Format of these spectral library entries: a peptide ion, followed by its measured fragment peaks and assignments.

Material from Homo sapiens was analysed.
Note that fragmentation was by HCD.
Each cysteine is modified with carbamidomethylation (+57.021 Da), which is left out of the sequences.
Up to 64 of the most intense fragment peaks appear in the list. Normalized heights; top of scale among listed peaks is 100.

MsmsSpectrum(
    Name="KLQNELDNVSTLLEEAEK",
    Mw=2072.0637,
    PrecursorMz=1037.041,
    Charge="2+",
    peaks=[(1019.526, 100, "y9+"), (985.532, 87), (129.103, 78, "y1-H2O+"), (347.193, 71, "y3+"), (476.236, 63, "y4+"), (605.277, 62, "y5+"), (718.362, 57, "y6+"), (1347.665, 51, "y12+"), (1351.688, 47), (841.442, 46, "b7+"), (1028.532, 44, "precursor-NH3++"), (1232.638, 43, "y11+"), (1460.749, 39, "y13+"), (676.347, 38), (147.113, 37, "y1+"), (1054.555, 34, "b9+"), (458.308, 33), (276.156, 32, "y2+"), (367.162, 29), (370.245, 29, "b3+"), (831.448, 27, "y7+"), (613.331, 27, "b5+"), (1118.595, 26, "y10+"), (932.494, 26, "y8+"), (990.452, 25), (726.420, 24, "b6+"), (242.150, 23, "int LQ"), (120.081, 23), (130.087, 23, "y1-NH3+"), (1703.837, 23, "y15+"), (258.145, 22, "y2-H2O+"), (1147.621, 22), (352.235, 22, "b3-H2O+"), (1355.718, 21, "b12+"), (804.891, 21), (1028.035, 20, "precursor-H2O++"), (955.482, 20, "b8+"), (372.152, 20, "int QNE"), (485.235, 20, "int LQNE"), (596.305, 19, "b5-NH3+"), (599.313, 18), (467.261, 18, "b4-NH3+"), (458.225, 17, "y4-H2O+"), (102.055, 17, "immonium E"), (1468.812, 17, "b13+"), (669.357, 17, "b12-H2O++"), (804.389, 16), (1119.481, 16), (612.816, 16, "b11-H2O++"), (240.134, 16), (330.129, 16, "int EEA"), (244.093, 15, "int NE"), (201.087, 15, "int EA"), (259.093, 14, "int EE"), (212.140, 14), (907.951, 14), (1589.810, 14), (1141.593, 14, "b10+"), (243.134, 14, "int EL"), (355.125, 13), (1242.634, 13, "b11+"), (728.357, 13), (195.113, 12), (527.780, 12, "b9++")]
)
Probability correct: 0.99

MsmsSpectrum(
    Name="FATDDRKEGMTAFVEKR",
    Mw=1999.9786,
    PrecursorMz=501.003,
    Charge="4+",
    peaks=[(120.081, 100, "immonium F"), (129.102, 24), (137.116, 22), (191.118, 20, "a2+"), (678.392, 15, "y5+"), (303.213, 15, "y2+"), (175.119, 13, "y1+"), (531.325, 11, "y4+"), (219.113, 10, "b2+"), (110.072, 9), (432.257, 9, "y3+"), (136.076, 8), (595.298, 7, "y15+++ iso1"), (749.433, 7, "y6+"), (102.055, 6, "immonium E"), (101.071, 5), (339.699, 5, "y5++"), (173.092, 5, "int AT"), (185.164, 5), (104.053, 5, "immonium M"), (618.975, 5), (594.964, 5, "y15+++"), (181.140, 4), (850.480, 4, "y7+"), (589.294, 4), (523.274, 4, "y13+++ iso1"), (173.128, 4), (232.140, 3), (522.937, 3, "y13+++"), (603.321, 3), (159.076, 3, "int EG-CO"), (591.826, 3), (187.071, 3, "int EG"), (429.214, 3), (147.113, 3), (846.421, 3), (145.097, 3, "int AT-CO"), (612.974, 3), (240.135, 2), (201.124, 2), (572.593, 2), (266.166, 2, "y4++"), (337.229, 2), (783.901, 2, "y13++"), (103.055, 2), (443.208, 2), (618.643, 2, "y16+++"), (717.364, 2), (518.270, 2), (566.290, 2), (155.081, 2, "int AT-H2O"), (187.108, 2), (612.643, 2), (347.678, 2), (159.092, 2), (127.087, 2), (466.278, 2), (130.065, 2), (588.961, 2), (598.627, 2), (130.086, 2), (129.066, 2), (185.129, 2), (130.050, 2)]
)
Probability correct: 0.99

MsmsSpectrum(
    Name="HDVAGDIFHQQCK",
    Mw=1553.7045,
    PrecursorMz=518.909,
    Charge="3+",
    peaks=[(110.071, 100, "immonium H"), (120.081, 34, "immonium F"), (253.093, 33, "b2+"), (595.246, 32, "b6+"), (700.320, 27, "y5+"), (350.663, 23, "y5++"), (299.061, 20), (847.385, 15, "y6+"), (129.102, 14, "y1-H2O+"), (187.108, 14, "int DV-CO"), (708.335, 14, "b7+"), (855.404, 14, "b8+"), (307.144, 13, "y2+"), (602.281, 11, "y10++"), (546.234, 11, "y4-NH3+"), (563.262, 10, "y4+"), (215.103, 10, "int DV"), (424.198, 10, "y6++"), (463.271, 9), (352.161, 9, "b3+"), (823.419, 9), (130.086, 9, "y1-NH3+"), (187.089, 8), (133.043, 8, "immonium C(cam)"), (147.112, 8, "y1+"), (651.811, 7, "y11++"), (334.150, 7, "b3-H2O+"), (415.039, 6), (560.763, 6, "b10++"), (513.238, 6, "precursor-NH3+++"), (181.108, 6), (435.203, 3, "y3+"), (418.174, 3, "y3-NH3+"), (285.134, 3, "int FH"), (752.361, 3), (701.310, 3, "y12-NH3++ iso1"), (569.277, 3), (1132.520, 3, "y9+"), (167.055, 3), (1203.563, 3, "y10+"), (625.293, 3, "b11++ iso1"), (423.195, 3, "b4+"), (567.262, 3, "y9++ iso1"), (680.336, 3, "a7+"), (538.262, 3, "y8++"), (480.740, 3, "y7++"), (266.125, 3, "int HQ"), (395.731, 3), (624.796, 2, "b11++"), (566.763, 2, "y9++"), (215.084, 2), (960.472, 2, "y7+"), (413.195, 2, "int FHQ"), (344.976, 2), (496.735, 2, "b9++"), (244.092, 2, "int AGD"), (289.132, 2, "y2-H2O+"), (505.247, 2), (700.807, 2, "y12-NH3++"), (641.301, 2), (734.117, 2), (576.355, 2), (235.083, 2, "b2-H2O+"), (343.160, 2, "int DVAG")]
)
Probability correct: 0.99

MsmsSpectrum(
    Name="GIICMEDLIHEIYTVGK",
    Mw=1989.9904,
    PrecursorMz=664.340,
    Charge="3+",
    peaks=[(143.117, 100, "a2+"), (854.403, 85, "y14++"), (946.495, 64, "y8+"), (204.133, 58, "y2+"), (774.389, 57, "y13++"), (171.112, 40, "b2+"), (274.121, 30, "int IC"), (1059.581, 26, "y9+"), (473.751, 24, "y8++"), (910.944, 22, "y15++"), (809.439, 21, "y7+"), (1141.494, 21), (303.201, 20, "y3+"), (216.079, 20), (708.868, 19, "y12++"), (404.249, 18, "y4+"), (536.145, 18, "int CMED"), (567.312, 17, "y5+"), (264.082, 16, "int CM-CO"), (147.112, 15, "y1+"), (649.229, 15), (1416.722, 14, "y12+"), (292.077, 14, "int CM"), (680.397, 14, "y6+"), (1028.419, 13), (644.351, 12, "y11++"), (845.889, 12, "y14-NH3++"), (376.115, 12, "int MED"), (1287.693, 12, "y11+"), (284.196, 11, "b3+"), (186.123, 10, "y2-H2O+"), (489.196, 10, "int MEDL"), (699.861, 10, "y12-H2O++"), (421.120, 10, "int CME"), (1387.595, 9), (246.126, 9, "int IC-CO"), (868.381, 9), (569.938, 9, "y14+++"), (762.308, 9), (1304.577, 9), (845.396, 8, "y14-H2O++"), (621.236, 8), (380.191, 8, "int IHE"), (725.357, 7), (257.094, 7), (899.368, 7), (741.411, 7), (358.159, 6, "int EDL"), (1172.662, 6, "y10+"), (267.108, 6, "int HE"), (1486.658, 6), (187.107, 6, "y2-NH3+"), (626.291, 6), (514.710, 6), (1547.768, 6, "y13+"), (586.836, 6, "y10++"), (981.464, 6), (743.363, 5), (261.089, 5, "int ME"), (608.297, 5), (1096.521, 5), (159.091, 5), (201.123, 5, "int TV"), (850.431, 5)]
)
Probability correct: 0.99